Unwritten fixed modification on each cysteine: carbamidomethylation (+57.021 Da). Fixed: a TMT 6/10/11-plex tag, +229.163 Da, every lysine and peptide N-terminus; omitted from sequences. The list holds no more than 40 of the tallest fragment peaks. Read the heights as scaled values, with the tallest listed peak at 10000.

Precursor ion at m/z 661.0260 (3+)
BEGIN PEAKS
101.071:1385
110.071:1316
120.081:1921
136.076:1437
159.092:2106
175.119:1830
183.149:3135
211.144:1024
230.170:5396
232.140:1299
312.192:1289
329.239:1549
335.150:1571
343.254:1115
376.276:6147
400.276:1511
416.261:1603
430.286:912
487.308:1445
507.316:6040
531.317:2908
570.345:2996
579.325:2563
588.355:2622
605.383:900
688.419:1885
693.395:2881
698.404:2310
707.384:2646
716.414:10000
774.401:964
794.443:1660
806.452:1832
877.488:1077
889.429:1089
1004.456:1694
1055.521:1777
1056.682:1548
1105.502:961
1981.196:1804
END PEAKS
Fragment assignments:
immonium Q: 101.07
immonium W: 159.09
internal PI-CO: 183.15
internal PI: 211.14
tag ion: 230.17
internal PIT: 312.19
b1: 329.24
y1: 376.28
b2: 430.29
b3: 487.31
y2: 507.32
b4-H2O: 570.35
b4: 588.36
a5: 688.42
y3: 693.40
b5-H2O: 698.40
b5: 716.41
y4: 794.44
y6: 1055.52
Best match: VTGTQPITCTWMK
Certainty: 99%
Bond coverage: 10 of 12; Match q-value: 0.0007; Source protein: Myosin light chain kinase, smooth muscle (MYLK, Q15746); Position in protein: 1261-1273; Precursor neutral mass: 1980.056 Da; Order not shown by the fragments: P6-I7, T8-C9

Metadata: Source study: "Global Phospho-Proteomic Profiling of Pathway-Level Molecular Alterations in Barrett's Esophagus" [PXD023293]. Sample from Homo sapiens. Sample details: material: esophageal biopsy; multiplexed: Barrett's esophagus, paired adjacent normal and non-Barrett's control biopsies. Protein cleavage by trypsin. Acquired on Q Exactive HF-X. Multiply charged fragments may be listed at their singly charged m/z, since the data were charge-deconvoluted.